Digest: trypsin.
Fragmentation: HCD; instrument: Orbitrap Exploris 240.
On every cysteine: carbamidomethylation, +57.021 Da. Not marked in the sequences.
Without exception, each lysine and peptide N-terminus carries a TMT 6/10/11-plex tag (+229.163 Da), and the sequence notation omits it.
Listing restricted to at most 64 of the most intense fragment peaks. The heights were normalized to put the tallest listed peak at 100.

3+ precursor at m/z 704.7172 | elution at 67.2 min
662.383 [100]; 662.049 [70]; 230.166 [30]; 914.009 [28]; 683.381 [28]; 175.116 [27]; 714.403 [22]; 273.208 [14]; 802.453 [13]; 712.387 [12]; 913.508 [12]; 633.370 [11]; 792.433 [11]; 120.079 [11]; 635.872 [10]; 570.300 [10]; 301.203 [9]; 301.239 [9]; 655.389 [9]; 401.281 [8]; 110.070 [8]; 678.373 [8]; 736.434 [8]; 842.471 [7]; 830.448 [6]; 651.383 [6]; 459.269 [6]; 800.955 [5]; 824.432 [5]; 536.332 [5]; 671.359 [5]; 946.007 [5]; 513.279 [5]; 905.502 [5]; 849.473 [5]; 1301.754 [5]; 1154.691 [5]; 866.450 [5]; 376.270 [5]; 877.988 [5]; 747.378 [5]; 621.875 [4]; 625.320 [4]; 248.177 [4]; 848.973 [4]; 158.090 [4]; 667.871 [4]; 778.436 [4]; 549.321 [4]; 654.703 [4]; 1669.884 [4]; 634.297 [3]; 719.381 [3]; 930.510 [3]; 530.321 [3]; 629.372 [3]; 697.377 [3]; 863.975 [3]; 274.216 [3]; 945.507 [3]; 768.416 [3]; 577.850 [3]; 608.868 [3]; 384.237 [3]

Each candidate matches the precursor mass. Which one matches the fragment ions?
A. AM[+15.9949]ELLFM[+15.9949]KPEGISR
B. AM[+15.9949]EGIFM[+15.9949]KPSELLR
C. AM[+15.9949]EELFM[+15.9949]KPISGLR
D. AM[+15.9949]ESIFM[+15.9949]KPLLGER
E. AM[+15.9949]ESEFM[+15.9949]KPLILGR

Answer: B
Match counts for b and y ions: 2 for A, 9 for B, 2 for C, 2 for D and 2 for E.

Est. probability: 0.99
Identified fragments: 230.17 whole tag; 683.38 y9^2; 175.12 y1; 714.40 y6; 273.21 a1; 120.08 Imm-F; 570.30 b4-CH4SO; 301.20 b1; 401.28 y3; 830.45 b6-CH4SO; 651.38 y9-CH4SO^2; 536.33 y7^2; 513.28 b3-CH4SO; 1301.75 y9-CH4SO; 1154.69 y8-CH4SO; 747.38 b5; 158.09 y1-NH3; 634.30 b4; 719.38 a5; 530.32 y4; 697.38 y6-NH3; 384.24 b2-CH4SO